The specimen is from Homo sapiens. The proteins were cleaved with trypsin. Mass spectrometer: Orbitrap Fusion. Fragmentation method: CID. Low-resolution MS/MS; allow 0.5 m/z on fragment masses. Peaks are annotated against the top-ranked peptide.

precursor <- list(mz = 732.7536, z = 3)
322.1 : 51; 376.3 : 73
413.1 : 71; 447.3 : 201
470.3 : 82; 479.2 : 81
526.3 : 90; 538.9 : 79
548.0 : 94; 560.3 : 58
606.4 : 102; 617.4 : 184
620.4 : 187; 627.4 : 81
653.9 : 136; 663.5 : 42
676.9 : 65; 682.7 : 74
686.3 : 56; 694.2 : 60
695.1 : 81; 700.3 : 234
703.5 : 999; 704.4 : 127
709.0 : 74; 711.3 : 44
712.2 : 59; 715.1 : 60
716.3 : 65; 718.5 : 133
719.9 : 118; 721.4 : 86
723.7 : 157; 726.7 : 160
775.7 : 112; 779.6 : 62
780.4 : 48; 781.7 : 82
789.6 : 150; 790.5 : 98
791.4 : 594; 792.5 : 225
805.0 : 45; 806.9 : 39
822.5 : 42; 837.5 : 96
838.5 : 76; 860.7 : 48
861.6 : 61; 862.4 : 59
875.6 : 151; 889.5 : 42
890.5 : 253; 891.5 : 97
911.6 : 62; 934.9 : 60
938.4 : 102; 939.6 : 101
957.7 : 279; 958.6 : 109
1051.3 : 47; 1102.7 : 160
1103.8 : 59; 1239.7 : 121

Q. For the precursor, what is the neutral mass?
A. (m/z − 1.00728) × 3 = 2195.239 Da.

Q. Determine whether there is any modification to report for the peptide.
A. Yes: a TMT 6/10/11-plex tag on the N-terminus and a TMT 6/10/11-plex tag on K17.

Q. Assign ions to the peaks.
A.
376.3 → y1+ +K[TMT6plex]
447.3 → y2+ +A
560.3 → y3+ +L
617.4 → y4+ +G
718.5 → y5+ +T
789.6 → y6+ +A
957.7 → y8+ +PA
479.2 → y8++
548.0 → y9++ +H
653.9 → y11++ +PD
703.5 → y12++ +V
791.4 → b5+
890.5 → b6+ +V
1102.7 → b8+ +PD
1239.7 → b9+ +H
620.4 → b9++
875.6 → b15++
538.9 → y9-H2O++
792.5 → b5+ isotope
891.5 → b6+ isotope
958.6 → y8+ isotope
1103.8 → b8+ isotope

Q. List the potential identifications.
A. [TMT6plex]-VFSLDVPDHPAATGLAK[TMT6plex] (very high)

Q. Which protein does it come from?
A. Protein phosphatase 1 regulatory subunit 29 (ELFN2, Q5R3F8), residues 642 to 658.

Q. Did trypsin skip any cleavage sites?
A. None.

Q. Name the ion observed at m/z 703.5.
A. The peak at m/z 703.5 belongs to y12++, i.e. the last 12 residues (VPDHPAATGLAK), charge 2+.

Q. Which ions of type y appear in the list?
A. y1, y2, y3, y4, y5, y6, y8, y9, y11 and y12.